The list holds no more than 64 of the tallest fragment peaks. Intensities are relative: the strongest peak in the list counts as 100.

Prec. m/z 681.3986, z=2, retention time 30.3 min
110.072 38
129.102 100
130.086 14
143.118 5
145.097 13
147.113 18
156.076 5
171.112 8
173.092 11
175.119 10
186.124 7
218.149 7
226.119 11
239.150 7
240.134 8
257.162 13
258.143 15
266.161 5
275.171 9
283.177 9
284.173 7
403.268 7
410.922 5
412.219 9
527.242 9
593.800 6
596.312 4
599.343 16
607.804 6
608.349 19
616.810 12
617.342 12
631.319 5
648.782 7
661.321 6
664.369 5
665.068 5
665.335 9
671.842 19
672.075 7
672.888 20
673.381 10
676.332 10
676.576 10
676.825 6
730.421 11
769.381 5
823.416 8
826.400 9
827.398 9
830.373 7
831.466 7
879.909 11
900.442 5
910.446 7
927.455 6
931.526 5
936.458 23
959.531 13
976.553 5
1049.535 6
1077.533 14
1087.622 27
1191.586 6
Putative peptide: RLEAFLTQKQK
Est. probability: 99%
Mods: none
Calculated mass: 1360.7827 Da
Error: -0.0 ppm
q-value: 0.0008
From protein: Dual specificity mitogen-activated protein kinase kinase 1 (Map2k1, P31938)
Organism: Mus musculus
Neutral mass: 1360.783 Da
Order not shown by the fragments: R1-F5
Peak assignments: y1-H2O at 129.102, y1-NH3 at 130.086, y1 at 147.113, y2-H2O at 257.162, y2-NH3 at 258.143, y2 at 275.171, y3 at 403.268, b10-H2O^2 at 599.343, b10^2 at 608.349, b5 at 617.342, precursor-NH3^2 at 672.888, b6 at 730.421, b7 at 831.466, b8 at 959.531, b9 at 1087.622

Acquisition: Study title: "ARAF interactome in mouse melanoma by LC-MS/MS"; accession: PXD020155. This one is from Mus musculus. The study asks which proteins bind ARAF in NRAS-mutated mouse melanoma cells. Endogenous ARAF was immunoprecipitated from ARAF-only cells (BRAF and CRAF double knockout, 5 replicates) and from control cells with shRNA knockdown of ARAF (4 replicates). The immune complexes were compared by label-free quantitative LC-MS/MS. Sample conditions: strain: NRAS-mutated mouse melanoma cells; material: cultured melanoma cells; medium: HAM F-12 with 10% fetal bovine serum; extract: anti-ARAF immunoprecipitation, on-bead tryptic digest. Digest: trypsin. Acquisition details: instrument Q Exactive HF-X, fragmentation HCD.